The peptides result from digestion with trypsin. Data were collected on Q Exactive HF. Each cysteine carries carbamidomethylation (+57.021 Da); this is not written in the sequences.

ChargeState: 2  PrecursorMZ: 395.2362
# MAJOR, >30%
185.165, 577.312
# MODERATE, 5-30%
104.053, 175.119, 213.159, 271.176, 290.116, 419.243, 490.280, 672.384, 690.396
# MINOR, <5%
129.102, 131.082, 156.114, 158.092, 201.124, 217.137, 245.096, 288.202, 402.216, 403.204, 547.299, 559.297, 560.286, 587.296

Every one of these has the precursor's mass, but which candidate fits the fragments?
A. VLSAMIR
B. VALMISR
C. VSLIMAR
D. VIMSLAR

A; VLSAMIR. How many b and y ions match? 7 for A, 2 for B, 3 for C and 4 for D.

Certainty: 99%
Ion assignments: y1 at 175.119, y2 at 288.202, y3 at 419.243, y4 at 490.280, y5 at 577.312, y6 at 690.396, b2 at 213.159, y1-NH3 at 158.092, y2-NH3 at 271.176, y3-NH3 at 402.216, y5-H2O at 559.297, y5-NH3 at 560.286, y6-H2O at 672.384, a2 at 185.165, int LS at 201.124, int SAM at 290.116, imm(M) at 104.053